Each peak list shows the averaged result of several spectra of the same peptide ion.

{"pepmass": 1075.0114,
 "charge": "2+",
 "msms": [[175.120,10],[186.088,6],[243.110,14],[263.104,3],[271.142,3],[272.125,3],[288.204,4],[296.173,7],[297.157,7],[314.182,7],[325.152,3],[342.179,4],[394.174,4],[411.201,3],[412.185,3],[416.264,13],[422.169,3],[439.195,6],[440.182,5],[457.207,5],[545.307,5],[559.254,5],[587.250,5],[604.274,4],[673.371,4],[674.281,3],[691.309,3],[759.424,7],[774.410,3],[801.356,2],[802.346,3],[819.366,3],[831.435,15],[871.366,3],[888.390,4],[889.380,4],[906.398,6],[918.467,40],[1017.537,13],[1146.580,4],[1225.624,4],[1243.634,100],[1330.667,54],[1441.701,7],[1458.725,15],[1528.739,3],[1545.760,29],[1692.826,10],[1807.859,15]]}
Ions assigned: y1+ +R (175.120) | y2+ +I (288.204) | y4+ +GA (416.264) | y5+ +E (545.307) | y6+ +Q (673.371) | y7+ +T (774.410) | y8+ +G (831.435) | y9+ +S (918.467) | y10+ +V (1017.537) | y11+ +E (1146.580) | y12+ +P (1243.634) | y13+ +S (1330.667) | y14+ +Q (1458.725) | y15+ +S (1545.760) | y16+ +F (1692.826) | y17+ +D (1807.859) | b2+ +AN (186.088) | b3+ +G (243.110) | b4+ +V (342.179) | b5+ +D (457.207) | b6+ +F (604.274) | b7+ +S (691.309) | b8+ +Q (819.366) | b9+ +S (906.398) | y12-H2O+ (1225.624) | y14-NH3+ (1441.701) | y15-NH3+ (1528.739) | b4-NH3+ (325.152) | b5-H2O+ (439.195) | b5-NH3+ (440.182) | b6-NH3+ (587.250) | b7-NH3+ (674.281) | b8-H2O+ (801.356) | b8-NH3+ (802.346) | b9-H2O+ (888.390) | b9-NH3+ (889.380) | a4+ (314.182) | DF internal (263.104) | NGV internal (271.142) | GVD internal (272.125)
Candidate: ANGVDFSQSPEVSGTQEGAIR, confident, 99%
Modifications: none
Explained intensity: 91%
Backbone bonds with an ion: 18 of 20
Organism: Escherichia coli

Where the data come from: Species sampled: Escherichia coli. The fragmentation method was HCD.